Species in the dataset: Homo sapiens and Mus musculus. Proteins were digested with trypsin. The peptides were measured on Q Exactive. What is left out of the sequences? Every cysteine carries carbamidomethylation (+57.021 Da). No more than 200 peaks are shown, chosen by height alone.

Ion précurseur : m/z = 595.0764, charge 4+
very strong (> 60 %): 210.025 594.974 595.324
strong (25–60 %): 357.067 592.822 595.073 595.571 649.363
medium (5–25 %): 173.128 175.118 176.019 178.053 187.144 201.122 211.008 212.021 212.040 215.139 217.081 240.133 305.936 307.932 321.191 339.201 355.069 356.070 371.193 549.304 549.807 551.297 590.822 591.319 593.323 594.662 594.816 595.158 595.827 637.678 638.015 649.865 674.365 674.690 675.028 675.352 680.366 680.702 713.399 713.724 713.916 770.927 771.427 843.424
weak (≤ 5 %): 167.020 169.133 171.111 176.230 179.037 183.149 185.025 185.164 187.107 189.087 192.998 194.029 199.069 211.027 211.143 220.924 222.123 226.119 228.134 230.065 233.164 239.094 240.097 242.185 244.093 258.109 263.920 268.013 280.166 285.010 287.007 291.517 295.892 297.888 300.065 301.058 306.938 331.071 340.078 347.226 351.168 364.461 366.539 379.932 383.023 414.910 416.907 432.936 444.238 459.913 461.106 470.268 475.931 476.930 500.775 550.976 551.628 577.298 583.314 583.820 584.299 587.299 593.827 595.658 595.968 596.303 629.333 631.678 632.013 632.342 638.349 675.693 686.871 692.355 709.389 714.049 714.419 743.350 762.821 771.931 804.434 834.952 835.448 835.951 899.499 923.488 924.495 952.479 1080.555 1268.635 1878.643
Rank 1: [-17.0265]-QKVQELQDKLSPLAQELRDR [very strong]
Mods: cyclisation to pyroglutamate on the N-terminus | Molecular formula: C102H173N31O34 | Monoisotopic mass: 2376.2761 Da | Error: +0.2 ppm | Explained intensity: 39% | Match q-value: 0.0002 | Species: Bos taurus | Precursor neutral mass: 2376.276 Da
What each peak is:
| m/z | ion |
|---|---|
| 175.118 | y1 |
| 222.123 | b2-H2O |
| 240.133 | b2 |
| 280.166 | y4^2 |
| 321.191 | b3-H2O |
| 339.201 | b3 |
| 366.539 | y9^3 |
| 371.193 | internal QEL |
| 444.238 | y7^2 |
| 459.913 | b12^3 |
| 500.775 | y8^2 |
| 549.304 | y9^2 |
| 549.807 | y9^2 iso1 |
| 584.299 | y10-NH3^2 |
| 590.822 | p-NH3^4 |
| 592.822 | y10^2 |
| 593.323 | y10^2 iso1 |
| 593.827 | y10^2 iso2 |
| 595.073 | p^4 |
| 595.324 | p^4 iso1 |
| 595.571 | p^4 iso2 |
| 595.827 | p^4 iso3 |
| 637.678 | y16^3 |
| 638.015 | y16^3 iso1 |
| 638.349 | y16^3 iso2 |
| 649.363 | y11^2 |
| 649.865 | y11^2 iso1 |
| 680.366 | y17^3 |
| 680.702 | y17^3 iso1 |
| 692.355 | b6-NH3 |
| 709.389 | b6 |
| 713.399 | y12^2 |
| 770.927 | y13^2 |
| 771.427 | y13^2 iso1 |
| 771.931 | y13^2 iso2 |
| 834.952 | y14^2 |
| 835.448 | y14^2 iso1 |
| 835.951 | y14^2 iso2 |
| 952.479 | b8 |
| 1080.555 | b9 |